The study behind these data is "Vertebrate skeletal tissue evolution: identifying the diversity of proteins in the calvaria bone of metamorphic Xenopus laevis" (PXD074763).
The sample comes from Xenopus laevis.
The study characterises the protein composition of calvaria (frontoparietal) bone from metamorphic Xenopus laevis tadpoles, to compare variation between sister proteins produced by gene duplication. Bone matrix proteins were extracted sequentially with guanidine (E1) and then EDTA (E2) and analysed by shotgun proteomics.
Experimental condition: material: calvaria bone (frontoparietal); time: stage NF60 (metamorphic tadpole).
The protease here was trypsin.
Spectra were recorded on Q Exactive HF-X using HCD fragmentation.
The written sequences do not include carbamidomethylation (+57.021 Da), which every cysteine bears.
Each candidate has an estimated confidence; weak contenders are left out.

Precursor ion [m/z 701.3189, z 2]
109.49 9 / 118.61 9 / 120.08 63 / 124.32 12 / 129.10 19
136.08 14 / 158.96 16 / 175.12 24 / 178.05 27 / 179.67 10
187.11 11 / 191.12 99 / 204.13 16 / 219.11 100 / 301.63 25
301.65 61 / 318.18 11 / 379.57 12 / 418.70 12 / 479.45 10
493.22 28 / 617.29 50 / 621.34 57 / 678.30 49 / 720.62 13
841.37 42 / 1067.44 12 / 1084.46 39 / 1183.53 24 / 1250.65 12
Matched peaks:
219.11	b2+
191.12	a2+
120.08	F immonium
678.30	y7+
841.37	y8+
1084.46	y10+
493.22	y5+
1183.53	y11+
129.10	y1-H2O+
204.13	y2+
136.08	Y immonium
1067.44	y10-NH3+
318.18	b3+
187.11	y2-NH3+
Proposed peptides:
- AFVDQYGQSSDGK, 0.99
Mods: none
Elemental formula: C60H88N16O23
Precursor error: +1.7 ppm
Matched intensity: 60%
Precursor neutral mass: 1400.623 Da
Residues whose order the peaks leave open: A1-F2, D4-Q5, G7-Q8, S9-D11, G12-K13